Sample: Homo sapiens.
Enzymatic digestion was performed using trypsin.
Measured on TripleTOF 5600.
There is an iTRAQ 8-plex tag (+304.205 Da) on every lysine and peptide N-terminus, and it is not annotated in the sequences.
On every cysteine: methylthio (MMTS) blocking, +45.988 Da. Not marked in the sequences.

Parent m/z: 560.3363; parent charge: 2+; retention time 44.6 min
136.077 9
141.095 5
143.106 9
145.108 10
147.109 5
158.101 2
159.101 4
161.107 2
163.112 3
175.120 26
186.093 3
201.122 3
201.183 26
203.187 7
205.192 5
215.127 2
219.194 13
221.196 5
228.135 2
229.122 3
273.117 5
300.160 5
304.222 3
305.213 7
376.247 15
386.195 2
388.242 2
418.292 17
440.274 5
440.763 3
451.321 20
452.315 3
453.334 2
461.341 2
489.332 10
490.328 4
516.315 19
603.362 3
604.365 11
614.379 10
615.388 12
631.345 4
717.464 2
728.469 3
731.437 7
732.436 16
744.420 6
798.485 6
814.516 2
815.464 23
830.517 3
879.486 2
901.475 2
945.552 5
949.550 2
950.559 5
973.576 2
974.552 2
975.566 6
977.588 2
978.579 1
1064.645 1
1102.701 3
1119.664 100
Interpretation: AIDILDR
Confidence: low, 45%
Other candidates: ALDLLDR (low, 45%)
Observed mass: 1118.658 Da
Fragment annotation for the leading candidate: 175.120 [y1], 516.315 [y4], 631.345 [y5], 744.420 [y6], 376.247 [b1], 489.332 [b2], 604.365 [b3], 830.517 [b5], 945.552 [b6], 273.117 [y2-NH3], 461.341 [a2], 1119.664 [precursor], 305.213 [whole tag]